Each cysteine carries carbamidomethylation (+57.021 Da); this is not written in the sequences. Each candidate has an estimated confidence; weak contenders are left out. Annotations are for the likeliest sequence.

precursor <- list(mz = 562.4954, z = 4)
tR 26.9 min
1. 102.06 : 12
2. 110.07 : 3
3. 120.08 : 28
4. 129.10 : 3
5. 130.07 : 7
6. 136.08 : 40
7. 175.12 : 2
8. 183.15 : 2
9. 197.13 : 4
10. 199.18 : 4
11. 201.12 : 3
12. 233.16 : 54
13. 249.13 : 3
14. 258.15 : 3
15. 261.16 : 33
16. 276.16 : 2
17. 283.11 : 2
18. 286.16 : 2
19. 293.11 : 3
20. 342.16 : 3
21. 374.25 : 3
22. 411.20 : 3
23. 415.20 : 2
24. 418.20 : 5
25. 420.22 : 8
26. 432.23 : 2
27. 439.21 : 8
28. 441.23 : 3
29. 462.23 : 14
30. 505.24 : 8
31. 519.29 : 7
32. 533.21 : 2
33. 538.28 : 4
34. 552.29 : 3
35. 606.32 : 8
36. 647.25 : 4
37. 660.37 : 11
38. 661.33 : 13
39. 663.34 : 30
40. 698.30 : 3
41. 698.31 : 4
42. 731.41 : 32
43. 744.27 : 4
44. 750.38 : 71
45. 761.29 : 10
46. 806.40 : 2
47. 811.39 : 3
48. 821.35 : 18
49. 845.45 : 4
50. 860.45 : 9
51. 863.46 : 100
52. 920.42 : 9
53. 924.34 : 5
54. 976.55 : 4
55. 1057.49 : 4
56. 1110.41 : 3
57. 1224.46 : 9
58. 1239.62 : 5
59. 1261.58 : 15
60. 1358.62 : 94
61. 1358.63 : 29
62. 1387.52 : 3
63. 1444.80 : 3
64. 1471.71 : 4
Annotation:
| m/z | ion |
|---|---|
| 276.16 | y2 +EK |
| 462.23 | y3 +W |
| 660.37 | y5 +VV |
| 731.41 | y6 +A |
| 860.45 | y7 +E |
| 533.21 | b4 |
| 647.25 | b5 +N |
| 761.29 | b6 +N |
| 924.34 | b7 +Y |
| 1110.41 | b9 +EG |
| 1224.46 | b10 +N |
| 1387.52 | b11 +Y |
| 129.10 | y1-H2O |
| 258.15 | y2-H2O |
| 130.07 | y2-NH3 2+ |
| 744.27 | b6-NH3 |
| 102.06 | imm. E |
| 136.08 | imm. Y |
First choice: CKDENNYEGNYEAVVWEK (high, 99%)
Modifications: only the fixed ones
Theoretical neutral mass: 2245.9586 Da
Precursor error: -2.7 ppm
Backbone bonds with an ion: 11 of 17
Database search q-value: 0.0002
Protein: Cysteine proteinase inhibitor 5-like (E6C27_scaffold529G00310, A0A5A7TBL3)
Location: 61-78
Organism: Cucumis melo
Neutral mass: 2245.952 Da
Order not fixed by the main ion series: C1-E4, E8-G9, E17-K18

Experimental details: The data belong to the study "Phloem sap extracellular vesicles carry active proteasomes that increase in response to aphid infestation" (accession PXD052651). In terms of species, the sample is from Cucumis melo var. momordica. Experimental condition: material: phloem sap extracellular vesicles. enzyme=trypsin. The measurements were made on TripleTOF 5600.